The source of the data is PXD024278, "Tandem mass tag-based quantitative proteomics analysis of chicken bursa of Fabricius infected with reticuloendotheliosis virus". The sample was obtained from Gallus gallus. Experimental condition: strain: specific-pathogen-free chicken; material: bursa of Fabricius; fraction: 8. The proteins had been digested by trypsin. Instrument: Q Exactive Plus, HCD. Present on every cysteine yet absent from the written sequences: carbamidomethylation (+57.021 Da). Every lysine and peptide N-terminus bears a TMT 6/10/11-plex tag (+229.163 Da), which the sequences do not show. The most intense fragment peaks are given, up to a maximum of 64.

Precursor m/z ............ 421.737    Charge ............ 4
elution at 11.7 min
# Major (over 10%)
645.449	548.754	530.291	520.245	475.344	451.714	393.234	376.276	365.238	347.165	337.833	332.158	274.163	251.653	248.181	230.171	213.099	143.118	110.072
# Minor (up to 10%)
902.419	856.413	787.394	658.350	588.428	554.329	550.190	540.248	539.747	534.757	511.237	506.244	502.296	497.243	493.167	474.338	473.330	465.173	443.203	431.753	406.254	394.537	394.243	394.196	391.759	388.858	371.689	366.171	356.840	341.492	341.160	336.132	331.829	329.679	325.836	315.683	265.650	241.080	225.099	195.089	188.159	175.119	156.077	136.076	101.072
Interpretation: YHQEN(+0.98)HGLVK (near certain)
Matched intensity: 67% | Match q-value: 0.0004 | Protein match: Laminin subunit alpha 3 (LAMA3, A0A8V0XIV7) | Taxon: Gallus gallus
Interpreted peaks:
| m/z | ion |
|---|---|
| 376.276 | y_1 |
| 110.072 | Imm-H |
| 475.344 | y_2 |
| 230.171 | tag ion |
| 347.165 | b_6+++ |
| 393.234 | b_1 |
| 548.754 | b_7++ |
| 530.291 | b_2 |
| 451.714 | b_5++ |
| 645.449 | y_4 |
| 520.245 | b_6++ |
| 365.238 | a_1 |
| 588.428 | y_3 |
| 366.171 | b_7+++ |
| 101.072 | Imm-Q |
| 265.650 | b_2++ |
| 329.679 | b_3++ |
| 511.237 | b_6-H2O++ |
| 502.296 | a_2 |
| 391.759 | y_5++ |
| 787.394 | b_4 |
| 902.419 | b_5 |
| 443.203 | b_5-NH3++ |
| 658.350 | b_3 |
| 539.747 | b_7-H2O++ |
| 195.089 | internal HG |
| 136.076 | Imm-Y |